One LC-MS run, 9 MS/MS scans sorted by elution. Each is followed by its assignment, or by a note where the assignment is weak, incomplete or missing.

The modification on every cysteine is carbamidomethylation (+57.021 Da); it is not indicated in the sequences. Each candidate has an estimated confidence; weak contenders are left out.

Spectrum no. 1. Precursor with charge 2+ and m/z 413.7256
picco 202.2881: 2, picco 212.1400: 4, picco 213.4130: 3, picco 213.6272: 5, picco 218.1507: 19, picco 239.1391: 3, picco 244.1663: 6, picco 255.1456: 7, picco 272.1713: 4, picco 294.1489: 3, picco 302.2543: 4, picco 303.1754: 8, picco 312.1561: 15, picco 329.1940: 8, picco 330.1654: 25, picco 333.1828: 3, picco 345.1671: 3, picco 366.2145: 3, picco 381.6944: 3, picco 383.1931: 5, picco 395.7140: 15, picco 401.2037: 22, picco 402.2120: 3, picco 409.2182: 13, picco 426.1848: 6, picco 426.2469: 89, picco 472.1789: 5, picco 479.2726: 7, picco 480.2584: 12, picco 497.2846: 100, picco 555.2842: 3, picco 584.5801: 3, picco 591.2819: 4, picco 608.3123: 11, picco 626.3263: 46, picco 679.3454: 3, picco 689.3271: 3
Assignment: not identified

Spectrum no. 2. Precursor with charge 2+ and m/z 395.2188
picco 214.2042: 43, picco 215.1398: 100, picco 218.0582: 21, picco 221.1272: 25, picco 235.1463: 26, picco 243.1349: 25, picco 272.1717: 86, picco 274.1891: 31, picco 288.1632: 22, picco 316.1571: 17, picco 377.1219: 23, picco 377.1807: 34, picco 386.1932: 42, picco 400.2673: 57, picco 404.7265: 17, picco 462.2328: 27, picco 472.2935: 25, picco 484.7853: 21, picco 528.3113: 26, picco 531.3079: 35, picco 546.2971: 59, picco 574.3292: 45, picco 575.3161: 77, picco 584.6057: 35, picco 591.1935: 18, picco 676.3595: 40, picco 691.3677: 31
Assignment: no reliable match

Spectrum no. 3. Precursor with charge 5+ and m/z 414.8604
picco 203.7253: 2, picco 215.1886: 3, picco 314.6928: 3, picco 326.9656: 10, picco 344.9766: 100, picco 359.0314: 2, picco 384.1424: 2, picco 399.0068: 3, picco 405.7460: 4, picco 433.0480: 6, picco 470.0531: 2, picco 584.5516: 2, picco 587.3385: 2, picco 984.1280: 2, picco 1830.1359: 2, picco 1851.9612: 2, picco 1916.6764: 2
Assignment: no confident match

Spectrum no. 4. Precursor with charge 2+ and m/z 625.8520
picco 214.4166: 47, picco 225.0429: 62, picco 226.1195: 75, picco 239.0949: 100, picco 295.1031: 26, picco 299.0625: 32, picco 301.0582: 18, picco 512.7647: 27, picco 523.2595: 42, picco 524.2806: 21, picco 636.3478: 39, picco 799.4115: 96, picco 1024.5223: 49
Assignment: ILPQYIFNSR
Posterior probability: 90%
Intensity explained: 40%
Order not fixed by the main ion series: P3-Q4, F7-R10
Fragment annotation: y6+ (799.4115) | y8+ (1024.5223) | y4+ (523.2595) | y5+ (636.3478) | y8++ (512.7647)

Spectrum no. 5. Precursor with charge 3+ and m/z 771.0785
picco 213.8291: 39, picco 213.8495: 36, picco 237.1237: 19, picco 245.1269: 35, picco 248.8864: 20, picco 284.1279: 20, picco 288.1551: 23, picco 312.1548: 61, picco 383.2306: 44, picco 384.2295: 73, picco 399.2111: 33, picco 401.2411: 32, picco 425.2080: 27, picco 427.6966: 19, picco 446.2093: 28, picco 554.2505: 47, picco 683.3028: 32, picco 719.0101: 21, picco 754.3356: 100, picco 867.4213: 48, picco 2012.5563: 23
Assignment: IIKPVLTQESATYIAEEYSR
Posterior probability: 90%
Intensity explained: 37%
Order not fixed by the main ion series: I1-Y13, Y18-R20
Fragment annotation: y6+ (754.3356) | y7+ (867.4213) | y4+ (554.2505) | y2-NH3+ (245.1269) | y5+ (683.3028) | y3+ (425.2080)

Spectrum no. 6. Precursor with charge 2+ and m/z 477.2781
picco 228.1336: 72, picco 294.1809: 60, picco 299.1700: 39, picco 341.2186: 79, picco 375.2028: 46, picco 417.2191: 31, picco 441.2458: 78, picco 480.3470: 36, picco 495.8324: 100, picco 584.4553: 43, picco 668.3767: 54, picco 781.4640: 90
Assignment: TALNLFFK
Posterior probability: 90%
Intensity explained: 61%
Order not fixed by the main ion series: T1-A2, N4-L5, F7-K8
Fragment annotation: y6+ (781.4640) | internal-LNL (341.2186) | y3+ (441.2458) | y2+ (294.1809) | y5+ (668.3767) | internal-NLF (375.2028) | internal-ALN (299.1700)

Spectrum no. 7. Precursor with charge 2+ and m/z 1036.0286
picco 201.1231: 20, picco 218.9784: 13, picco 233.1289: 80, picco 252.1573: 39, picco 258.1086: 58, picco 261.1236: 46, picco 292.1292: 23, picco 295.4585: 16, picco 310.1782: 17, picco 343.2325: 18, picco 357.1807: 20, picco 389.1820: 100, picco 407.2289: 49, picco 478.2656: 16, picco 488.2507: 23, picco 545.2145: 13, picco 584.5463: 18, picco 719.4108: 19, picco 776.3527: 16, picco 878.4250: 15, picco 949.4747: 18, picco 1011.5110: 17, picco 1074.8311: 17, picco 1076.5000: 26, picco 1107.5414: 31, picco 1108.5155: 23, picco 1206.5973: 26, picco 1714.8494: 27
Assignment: ADAVTLDGGFIYEAGLAPYK
Posterior probability: 90%
Intensity explained: 28%
Order not fixed by the main ion series: A1-A3, T5-I11, Y12-E13, A14-L16, Y19-K20
Fragment annotation: b3+ (258.1086) | y3+ (407.2289) | y16+ (1714.8494) | b4+ (357.1807) | y7+ (719.4108) | y2+ (310.1782) | y9+ (1011.5110) | y4+ (478.2656)

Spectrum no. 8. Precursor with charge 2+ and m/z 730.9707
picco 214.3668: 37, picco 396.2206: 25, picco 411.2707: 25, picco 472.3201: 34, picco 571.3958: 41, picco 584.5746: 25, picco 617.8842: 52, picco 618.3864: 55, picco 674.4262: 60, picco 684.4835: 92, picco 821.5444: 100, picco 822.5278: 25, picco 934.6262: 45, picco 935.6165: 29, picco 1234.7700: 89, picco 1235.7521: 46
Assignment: ILGGSVLHLVLALR
Posterior probability: 99%
Intensity explained: 76%
Order not fixed by the main ion series: G3-V6, L11-R14
Fragment annotation: y7+ (821.5444) | y6+ (684.4835) | y12+ (1234.7700) | y13++ (674.4262) | y12++ 13C (618.3864) | y12++ (617.8842) | y8+ (934.6262) | y5+ (571.3958) | y4+ (472.3201) | y7++ (411.2707)

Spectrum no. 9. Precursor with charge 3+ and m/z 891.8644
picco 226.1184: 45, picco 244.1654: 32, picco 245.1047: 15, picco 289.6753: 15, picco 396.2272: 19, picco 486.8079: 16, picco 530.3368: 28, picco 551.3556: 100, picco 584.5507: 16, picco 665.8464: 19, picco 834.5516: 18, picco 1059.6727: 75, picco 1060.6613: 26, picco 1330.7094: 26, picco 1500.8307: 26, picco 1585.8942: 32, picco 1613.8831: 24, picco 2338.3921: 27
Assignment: unidentified

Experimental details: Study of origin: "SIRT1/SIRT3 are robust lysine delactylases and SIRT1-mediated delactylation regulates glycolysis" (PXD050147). The sample comes from Homo sapiens. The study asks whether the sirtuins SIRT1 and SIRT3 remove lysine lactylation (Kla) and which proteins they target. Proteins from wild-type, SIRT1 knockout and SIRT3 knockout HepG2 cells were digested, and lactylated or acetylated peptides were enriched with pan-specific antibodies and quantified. Digest: trypsin. Which instrument and fragmentation? Q Exactive HF and HCD.